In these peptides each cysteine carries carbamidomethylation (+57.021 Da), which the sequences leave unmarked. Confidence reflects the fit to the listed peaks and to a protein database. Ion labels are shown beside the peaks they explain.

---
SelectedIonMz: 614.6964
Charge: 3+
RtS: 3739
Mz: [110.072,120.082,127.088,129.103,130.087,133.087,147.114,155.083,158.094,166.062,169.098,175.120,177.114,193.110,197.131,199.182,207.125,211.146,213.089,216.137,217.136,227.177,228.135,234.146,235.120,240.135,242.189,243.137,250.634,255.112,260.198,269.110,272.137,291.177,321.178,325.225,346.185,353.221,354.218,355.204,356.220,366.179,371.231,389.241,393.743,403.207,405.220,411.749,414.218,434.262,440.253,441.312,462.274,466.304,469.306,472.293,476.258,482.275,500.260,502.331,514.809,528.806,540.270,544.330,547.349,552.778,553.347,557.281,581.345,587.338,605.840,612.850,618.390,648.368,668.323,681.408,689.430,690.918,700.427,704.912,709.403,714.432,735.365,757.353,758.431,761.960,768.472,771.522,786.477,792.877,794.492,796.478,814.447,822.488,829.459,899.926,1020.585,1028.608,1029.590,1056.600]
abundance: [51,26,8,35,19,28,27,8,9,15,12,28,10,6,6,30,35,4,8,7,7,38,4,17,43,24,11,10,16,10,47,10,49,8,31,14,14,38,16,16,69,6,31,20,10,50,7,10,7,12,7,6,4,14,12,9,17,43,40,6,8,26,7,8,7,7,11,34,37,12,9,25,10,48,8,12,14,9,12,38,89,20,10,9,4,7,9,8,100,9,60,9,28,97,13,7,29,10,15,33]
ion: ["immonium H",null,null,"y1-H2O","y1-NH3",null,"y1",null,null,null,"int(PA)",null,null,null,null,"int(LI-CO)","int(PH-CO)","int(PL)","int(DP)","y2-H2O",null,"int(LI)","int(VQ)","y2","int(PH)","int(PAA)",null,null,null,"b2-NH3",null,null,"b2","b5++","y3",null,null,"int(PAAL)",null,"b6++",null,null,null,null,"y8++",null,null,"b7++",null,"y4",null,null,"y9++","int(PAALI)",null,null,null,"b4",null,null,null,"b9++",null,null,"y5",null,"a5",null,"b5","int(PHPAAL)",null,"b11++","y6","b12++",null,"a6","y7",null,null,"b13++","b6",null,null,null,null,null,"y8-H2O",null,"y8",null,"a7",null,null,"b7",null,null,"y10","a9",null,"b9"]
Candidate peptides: {"RDPLVQLPHPAALISSK": 0.99}
Molecular formula: C83H140N24O23; Share of listed intensity explained: 61%; Bond coverage: 14 of 16; Protein's organism: Homo sapiens; Stretches of unproven order: R1-D2, P3-L4

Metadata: Organism: Homo sapiens. The digestion used trypsin. Fragmentation used: HCD.